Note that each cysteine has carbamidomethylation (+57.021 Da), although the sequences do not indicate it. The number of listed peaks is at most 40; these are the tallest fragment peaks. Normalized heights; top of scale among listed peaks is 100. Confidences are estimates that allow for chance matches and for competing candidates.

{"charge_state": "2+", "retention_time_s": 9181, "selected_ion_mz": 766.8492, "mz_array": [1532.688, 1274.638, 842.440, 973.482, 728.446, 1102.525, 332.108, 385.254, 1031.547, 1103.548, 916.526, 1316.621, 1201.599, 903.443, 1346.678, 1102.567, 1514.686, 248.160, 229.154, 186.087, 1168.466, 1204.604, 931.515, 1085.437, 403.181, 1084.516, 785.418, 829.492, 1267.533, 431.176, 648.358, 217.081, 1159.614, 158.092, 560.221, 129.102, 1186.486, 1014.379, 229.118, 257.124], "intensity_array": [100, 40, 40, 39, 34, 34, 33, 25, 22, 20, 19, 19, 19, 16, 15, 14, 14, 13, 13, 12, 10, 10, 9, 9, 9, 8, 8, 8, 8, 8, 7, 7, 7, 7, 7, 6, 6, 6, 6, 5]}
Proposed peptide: TDDVEMGHEATVTK (99%)
Modifications: none
Calculated monoisotopic mass: 1531.6824 Da
Mass error: +0.9 ppm
Share of listed intensity explained: 58%
Bonds covered: 11 of 13
Observed mass: 1531.684 Da
Order taken from the database: T1-D2, T13-K14
Fragment assignments: 129.102 y1-H2O; 217.081 b2; 229.118 int VE; 248.160 y2; 332.108 b3; 403.181 a4; 431.176 b4; 560.221 b5; 648.358 y6; 785.418 y7; 842.440 y8; 973.482 y9; 1014.379 b9; 1084.516 y10-H2O; 1085.437 b10; 1102.525 y10; 1168.466 b11-H2O; 1186.486 b11; 1201.599 y11; 1267.533 b12-H2O; 1316.621 y12; 1532.688 parent

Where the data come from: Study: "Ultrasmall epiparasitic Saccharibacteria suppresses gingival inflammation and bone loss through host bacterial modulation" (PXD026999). The sample analysed here came from Schaalia odontolytica. The study asks how association with the ultrasmall epibiont Saccharibacteria (TM7) changes its host bacterium Schaalia odontolytica XH001 and its ability to induce periodontal inflammation. Cell wall proteomes of XH001 cultures with and without the TM7 epibiont (5 biological replicates each) were compared by nanoLC-MS/MS. Experimental condition: material: cell wall; medium: brain heart infusion (BHI) broth; time: 24 h growth; extract: mutanolysin-released cell wall proteins. Enzymatic digestion was performed using trypsin. Measured on Orbitrap Fusion.